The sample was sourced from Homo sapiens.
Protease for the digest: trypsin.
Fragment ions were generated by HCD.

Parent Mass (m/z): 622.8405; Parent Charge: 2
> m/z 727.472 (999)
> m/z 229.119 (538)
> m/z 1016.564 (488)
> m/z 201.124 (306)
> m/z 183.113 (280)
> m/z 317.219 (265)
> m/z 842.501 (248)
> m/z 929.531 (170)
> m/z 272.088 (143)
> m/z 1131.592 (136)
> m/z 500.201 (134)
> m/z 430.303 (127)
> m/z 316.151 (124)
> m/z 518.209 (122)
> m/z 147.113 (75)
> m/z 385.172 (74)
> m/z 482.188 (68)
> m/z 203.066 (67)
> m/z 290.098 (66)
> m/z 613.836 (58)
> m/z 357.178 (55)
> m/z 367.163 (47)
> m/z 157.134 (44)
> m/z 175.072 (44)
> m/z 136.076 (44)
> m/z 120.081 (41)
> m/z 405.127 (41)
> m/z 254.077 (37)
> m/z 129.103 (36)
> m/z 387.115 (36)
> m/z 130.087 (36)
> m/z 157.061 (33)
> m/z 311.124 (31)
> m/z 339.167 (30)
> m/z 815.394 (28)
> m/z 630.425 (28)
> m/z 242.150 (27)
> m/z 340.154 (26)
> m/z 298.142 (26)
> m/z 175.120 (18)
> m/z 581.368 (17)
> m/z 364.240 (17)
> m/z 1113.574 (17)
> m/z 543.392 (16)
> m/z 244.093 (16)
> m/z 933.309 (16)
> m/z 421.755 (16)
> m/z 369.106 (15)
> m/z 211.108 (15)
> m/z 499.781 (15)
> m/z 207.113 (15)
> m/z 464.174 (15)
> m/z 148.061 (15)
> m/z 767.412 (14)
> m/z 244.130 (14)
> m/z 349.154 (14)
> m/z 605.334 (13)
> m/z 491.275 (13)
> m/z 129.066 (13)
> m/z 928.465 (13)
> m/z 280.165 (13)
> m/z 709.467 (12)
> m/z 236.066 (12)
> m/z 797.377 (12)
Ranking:
#1 LN(deam)SSDPSLIGLK, 99%
Theoretical neutral mass: 1243.6660 Da
Mass error: +0.4 ppm
Protein match: Probable ATP-dependent RNA helicase DDX20 (DDX20, Q9UHI6)
Location: 266-277
Species: Homo sapiens
What each peak is:
129.103  y1-H2O+
130.087  y1-NH3+
147.113  y1+
157.061  int SS-H2O
175.072  int SS
201.124  a2+
203.066  int N(deam)S
211.108  b2-H2O+
229.119  b2+
272.088  int N(deam)SS-H2O
290.098  int N(deam)SS
298.142  b3-H2O+
316.151  b3+
317.219  y3+
364.240  y7++
385.172  b4-H2O+
405.127  int N(deam)SSD
421.755  y8++
430.303  y4+
499.781  y10-H2O++
500.201  b5-H2O+
518.209  b5+
543.392  y5+
581.368  int PSLIGL
613.836  precursor-H2O++
630.425  y6+
709.467  y7-H2O+
727.472  y7+
797.377  b8-H2O+
842.501  y8+
928.465  b9+
929.531  y9+
1016.564  y10+
1113.574  y11-H2O+
1131.592  y11+